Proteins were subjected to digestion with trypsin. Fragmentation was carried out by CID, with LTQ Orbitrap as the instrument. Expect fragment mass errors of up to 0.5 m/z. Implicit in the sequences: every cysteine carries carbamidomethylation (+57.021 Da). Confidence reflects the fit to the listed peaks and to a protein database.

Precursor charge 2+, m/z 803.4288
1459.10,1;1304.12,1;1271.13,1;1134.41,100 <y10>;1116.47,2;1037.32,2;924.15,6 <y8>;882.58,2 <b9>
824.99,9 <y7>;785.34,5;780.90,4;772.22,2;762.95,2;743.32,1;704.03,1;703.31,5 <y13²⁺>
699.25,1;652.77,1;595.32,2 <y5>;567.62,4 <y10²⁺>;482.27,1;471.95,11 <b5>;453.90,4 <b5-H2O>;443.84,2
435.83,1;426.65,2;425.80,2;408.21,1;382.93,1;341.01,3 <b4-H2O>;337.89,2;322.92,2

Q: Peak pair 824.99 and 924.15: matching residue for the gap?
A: Gap of 99.16 observed, consistent with residue mass 99.07 for valine (V).

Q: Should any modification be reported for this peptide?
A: Yes, modified as follows: oxidation on M12.

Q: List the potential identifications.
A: EATGLPIVTELM(ox)STK (confidence 99%)

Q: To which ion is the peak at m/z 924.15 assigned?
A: mz=924.15; ion=y8; description=the last 8 residues (VTELMSTK), charge 1+

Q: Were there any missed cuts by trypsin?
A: No missed sites.

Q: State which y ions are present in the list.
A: y5, y7, y8, y10 and y13.

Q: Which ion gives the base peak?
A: The peak at m/z 1134.41 is assigned to y10, which represents the last 10 residues (PIVTELMSTK), charge 1+.